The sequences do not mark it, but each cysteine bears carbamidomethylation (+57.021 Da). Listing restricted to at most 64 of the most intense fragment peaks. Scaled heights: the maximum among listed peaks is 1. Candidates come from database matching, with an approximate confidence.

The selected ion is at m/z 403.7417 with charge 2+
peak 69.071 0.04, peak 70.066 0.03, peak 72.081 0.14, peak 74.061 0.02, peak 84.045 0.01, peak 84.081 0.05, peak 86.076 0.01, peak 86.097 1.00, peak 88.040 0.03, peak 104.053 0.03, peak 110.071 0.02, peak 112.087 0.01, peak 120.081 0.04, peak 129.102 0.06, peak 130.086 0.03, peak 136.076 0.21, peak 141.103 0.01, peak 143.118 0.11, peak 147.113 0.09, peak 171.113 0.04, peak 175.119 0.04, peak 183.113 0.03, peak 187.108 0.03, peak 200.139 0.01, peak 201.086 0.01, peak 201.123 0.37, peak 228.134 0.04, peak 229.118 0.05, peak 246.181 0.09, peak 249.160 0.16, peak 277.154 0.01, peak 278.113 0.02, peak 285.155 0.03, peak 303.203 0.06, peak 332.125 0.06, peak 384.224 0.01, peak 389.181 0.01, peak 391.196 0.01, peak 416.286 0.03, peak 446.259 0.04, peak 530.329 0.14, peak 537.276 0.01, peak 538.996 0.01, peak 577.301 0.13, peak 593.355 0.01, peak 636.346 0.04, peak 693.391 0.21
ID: IYNIGVK, 99%
Modified residues: none | Monoisotopic mass: 805.4698 Da | Precursor mass error: -1.2 ppm | Matched intensity: 70% | Bond coverage: 6 of 6 | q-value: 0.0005
Identified fragments: 72.081 = imm(V), 84.081 = imm(K-NH3), 86.097 = imm(L/I), 129.102 = y1-H2O, 130.086 = y1-NH3, 136.076 = imm(Y), 143.118 = int. IG-CO, 147.113 = y1, 171.113 = int. IG, 200.139 = int. NI-CO, 228.134 = int. NI, 246.181 = y2, 249.160 = a2, 277.154 = b2, 278.113 = int. YN, 285.155 = int. NIG, 303.203 = y3, 384.224 = int. NIGV, 391.196 = b3, 416.286 = y4, 530.329 = y5, 693.391 = y6

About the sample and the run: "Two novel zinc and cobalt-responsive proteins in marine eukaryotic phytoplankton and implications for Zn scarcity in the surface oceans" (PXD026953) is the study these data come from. Recorded for this sample: organism: Thalassiosira pseudonana; strain: CCMP1335; material: whole cells; treatment: zinc added (no cobalt); time: log phase; medium: EDTA-buffered trace metal seawater medium. Digestion: trypsin. The mass spectrometer used for acquisition was Q Exactive.